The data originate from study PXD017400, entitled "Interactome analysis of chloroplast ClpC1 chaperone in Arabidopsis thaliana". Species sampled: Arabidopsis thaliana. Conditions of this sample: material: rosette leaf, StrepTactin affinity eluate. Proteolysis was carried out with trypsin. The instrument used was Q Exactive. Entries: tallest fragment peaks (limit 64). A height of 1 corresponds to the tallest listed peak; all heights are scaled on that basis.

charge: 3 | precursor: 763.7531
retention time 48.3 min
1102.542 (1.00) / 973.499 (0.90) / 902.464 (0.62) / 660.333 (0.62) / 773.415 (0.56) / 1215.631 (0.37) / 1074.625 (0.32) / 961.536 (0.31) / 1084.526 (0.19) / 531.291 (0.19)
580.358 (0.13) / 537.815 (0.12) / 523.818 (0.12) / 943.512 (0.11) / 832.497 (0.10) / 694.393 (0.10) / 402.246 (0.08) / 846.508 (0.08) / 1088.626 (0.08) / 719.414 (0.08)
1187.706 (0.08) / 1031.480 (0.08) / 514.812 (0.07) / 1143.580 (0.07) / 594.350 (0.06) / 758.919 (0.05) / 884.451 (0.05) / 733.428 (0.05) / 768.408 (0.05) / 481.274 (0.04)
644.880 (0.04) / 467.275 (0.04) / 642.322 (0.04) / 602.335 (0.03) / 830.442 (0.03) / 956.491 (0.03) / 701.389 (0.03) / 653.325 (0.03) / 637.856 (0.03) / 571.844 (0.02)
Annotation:
m/z 402.246: y3
m/z 481.274: b8²⁺
m/z 531.291: y4
m/z 537.815: b9²⁺
m/z 642.322: y5-H2O
m/z 660.333: y5
m/z 694.393: b12²⁺
m/z 719.414: b6
m/z 758.919: b13²⁺
m/z 773.415: y6
m/z 832.497: b7
m/z 884.451: y7-H2O
m/z 902.464: y7
m/z 961.536: b8
m/z 973.499: y8
m/z 1074.625: b9
m/z 1084.526: y9-H2O
m/z 1102.542: y9
m/z 1187.706: b10
m/z 1215.631: y10
Suggested sequence: IDAKKYIELLEAEIEELNR, 0.99
PTMs: none
Chemical formula: C102H169N25O34
Matched intensity: 83%